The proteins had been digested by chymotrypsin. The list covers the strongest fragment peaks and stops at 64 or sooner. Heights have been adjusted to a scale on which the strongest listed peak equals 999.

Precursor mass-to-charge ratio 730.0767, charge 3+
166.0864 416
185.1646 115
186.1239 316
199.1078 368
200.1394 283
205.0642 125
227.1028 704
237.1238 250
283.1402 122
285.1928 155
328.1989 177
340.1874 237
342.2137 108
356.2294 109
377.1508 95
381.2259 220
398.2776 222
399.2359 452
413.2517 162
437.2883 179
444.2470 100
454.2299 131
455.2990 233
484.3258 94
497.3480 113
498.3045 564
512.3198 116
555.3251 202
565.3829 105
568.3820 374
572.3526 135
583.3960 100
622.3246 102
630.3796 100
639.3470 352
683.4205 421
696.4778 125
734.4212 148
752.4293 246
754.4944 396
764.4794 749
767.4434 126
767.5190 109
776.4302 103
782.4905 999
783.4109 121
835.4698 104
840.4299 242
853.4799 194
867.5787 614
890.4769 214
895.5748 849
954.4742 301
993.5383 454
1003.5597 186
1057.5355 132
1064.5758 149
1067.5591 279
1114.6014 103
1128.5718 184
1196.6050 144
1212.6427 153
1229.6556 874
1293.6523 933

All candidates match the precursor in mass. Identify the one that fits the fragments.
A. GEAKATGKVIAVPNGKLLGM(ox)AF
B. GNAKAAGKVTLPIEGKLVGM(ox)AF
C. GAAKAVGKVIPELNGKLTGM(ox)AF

C = GAAKAVGKVIPELNGKLTGM(ox)AF.

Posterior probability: 0.99
Assigned peaks: y1+ = 166.09, y2+ = 237.12, y7+ = 783.41, y8+ = 840.43, y9+ = 954.47, y10+ = 1067.56, y11+ = 1196.61, y12+ = 1293.65, b4+ = 328.20, b5+ = 399.24, b6+ = 498.30, b7+ = 555.33, b8+ = 683.42, b8++ = 342.21, b9+ = 782.49, b10+ = 895.57, y8-CH4SO+ = 776.43, y9-CH4SO+ = 890.48, y12-CH4SO+ = 1229.66, b5-H2O+ = 381.23, b9-H2O+ = 764.48, b21-NH3++ = 1003.56, a9+ = 754.49, a10+ = 867.58, internal-GK = 186.12, internal-PE-CO = 199.11, internal-AK = 200.14, internal-GM(ox) = 205.06, internal-PE = 227.10, internal-VGK = 285.19, internal-IPE = 340.19, internal-KAVG = 356.23, internal-TGM(ox)A = 377.15, internal-GKVI = 398.28, internal-LNGK = 413.25, internal-PELN = 454.23, internal-PELNGK = 639.35